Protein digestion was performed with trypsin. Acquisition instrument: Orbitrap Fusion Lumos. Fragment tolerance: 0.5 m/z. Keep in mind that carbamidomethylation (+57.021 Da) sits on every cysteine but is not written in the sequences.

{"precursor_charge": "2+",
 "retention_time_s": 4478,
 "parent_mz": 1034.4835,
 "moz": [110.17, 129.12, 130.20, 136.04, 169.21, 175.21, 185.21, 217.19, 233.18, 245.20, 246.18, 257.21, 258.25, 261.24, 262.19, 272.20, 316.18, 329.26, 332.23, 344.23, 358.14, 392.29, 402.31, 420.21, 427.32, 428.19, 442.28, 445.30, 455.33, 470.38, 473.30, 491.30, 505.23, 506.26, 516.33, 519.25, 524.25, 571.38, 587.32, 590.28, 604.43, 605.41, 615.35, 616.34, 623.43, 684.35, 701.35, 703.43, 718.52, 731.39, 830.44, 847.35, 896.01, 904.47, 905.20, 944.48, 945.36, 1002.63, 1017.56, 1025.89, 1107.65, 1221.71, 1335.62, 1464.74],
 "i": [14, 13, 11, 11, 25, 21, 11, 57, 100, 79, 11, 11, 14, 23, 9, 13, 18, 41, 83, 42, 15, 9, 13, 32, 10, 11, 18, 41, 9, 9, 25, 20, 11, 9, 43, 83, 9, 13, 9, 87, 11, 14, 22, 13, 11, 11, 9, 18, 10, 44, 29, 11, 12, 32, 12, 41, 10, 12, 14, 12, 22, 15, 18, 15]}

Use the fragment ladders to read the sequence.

Precursor at m/z 1034.4835 and 2+, hence neutral mass 2066.952 Da.

With water plus a proton (19.018) as the starting point, the y ladder from the C-terminus reads:
y1 175.21: +156.19 = R
y2 272.20: +96.99 = P
y3 329.26: +57.06 = G
y4 442.28: +113.02 = L/I
y5 571.38: +129.10 = E
y6 731.39: +160.01 = C(+57.02)
y8 944.48: +213.09 = a gap consistent with G + R, or N + V
y9 1107.65: +163.17 = Y
y10 1221.71: +114.06 = N
y11 1335.62: +113.91 = N
y12 1464.74: +129.12 = E
The gap from the last y ion to the whole peptide (MH+) is 603.22, which corresponds to a gap that this step does not resolve

Reading the b ions from the N-terminus, with a proton (1.007) as the start:
b2 261.24: +260.23 = a gap consistent with E + M, or F + L/I, or L/I + M(+15.99), or P + Y
b3 358.14: +96.90 = P
b4 505.23: +147.09 = F
b5 604.43: +99.20 = V
b7 847.35: +242.92 = a gap consistent with D + K/Q, or E + N, or G + W, or R + S

The steps fix [gap 260.23]PFVENNY[gap 213.09]CELGPR, where a mass stands for residues that they leave open. I and L are not distinguished.

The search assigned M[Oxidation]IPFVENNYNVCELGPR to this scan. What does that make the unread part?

M[Oxidation]I accounts for the 260.23 gap (calc. 260.119).
NV accounts for the 213.09 gap (calc. 213.111).
Its calculated mass is 2066.955 Da, and the precursor gives 2066.952.

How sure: 99%
Marked peaks: Imm-Y = 136.04, y1 = 175.21, a2 = 233.18, b2 = 261.24, y2 = 272.20, y3 = 329.26, b3 = 358.14, y4 = 442.28, b4 = 505.23, y5 = 571.38, b5 = 604.43, y6 = 731.39, y7 or b7-NH3 = 830.44, b7 = 847.35, y15++ = 904.47, y8 = 944.48, y8 13C = 945.36, y9 = 1107.65, y10 = 1221.71, y11 = 1335.62, y12 = 1464.74